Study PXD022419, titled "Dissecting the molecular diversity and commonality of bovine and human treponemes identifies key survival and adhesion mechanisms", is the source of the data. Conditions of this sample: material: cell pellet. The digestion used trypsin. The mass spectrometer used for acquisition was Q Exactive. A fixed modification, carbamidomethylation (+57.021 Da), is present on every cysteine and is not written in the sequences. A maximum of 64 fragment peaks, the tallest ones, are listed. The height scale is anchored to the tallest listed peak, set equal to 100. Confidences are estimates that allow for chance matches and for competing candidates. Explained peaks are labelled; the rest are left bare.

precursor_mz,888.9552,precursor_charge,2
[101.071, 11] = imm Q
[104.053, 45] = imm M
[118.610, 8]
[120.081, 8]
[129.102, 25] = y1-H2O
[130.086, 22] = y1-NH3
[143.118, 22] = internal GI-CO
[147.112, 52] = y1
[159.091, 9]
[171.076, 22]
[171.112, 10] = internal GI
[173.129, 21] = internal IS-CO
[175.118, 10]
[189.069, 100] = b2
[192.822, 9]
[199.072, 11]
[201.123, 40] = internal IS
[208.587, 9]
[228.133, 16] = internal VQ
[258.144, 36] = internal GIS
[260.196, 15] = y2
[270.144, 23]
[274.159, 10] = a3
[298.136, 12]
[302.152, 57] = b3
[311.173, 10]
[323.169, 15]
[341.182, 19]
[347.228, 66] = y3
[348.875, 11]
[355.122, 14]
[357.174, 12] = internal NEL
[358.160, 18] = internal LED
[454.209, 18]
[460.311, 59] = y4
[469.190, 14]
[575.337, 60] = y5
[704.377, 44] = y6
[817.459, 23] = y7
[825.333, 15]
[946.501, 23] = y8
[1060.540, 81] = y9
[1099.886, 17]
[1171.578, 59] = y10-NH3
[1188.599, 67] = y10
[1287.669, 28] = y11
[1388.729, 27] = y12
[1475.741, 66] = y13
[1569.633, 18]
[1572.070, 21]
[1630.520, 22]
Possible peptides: {"MGISTVQNELEDLSLK": "99%"}
PTMs: none; Formula: C75H129N19O28S; Error: -0.9 ppm; Explained intensity: 78%; Backbone bonds with an ion: 14 of 15; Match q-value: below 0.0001; Protein: RelA/SpoT family protein (HMPREF9195_01910, A0AA87NL38); Position in protein: 185-200; Neutral mass: 1775.896 Da; Residues whose order the peaks leave open: M1-G2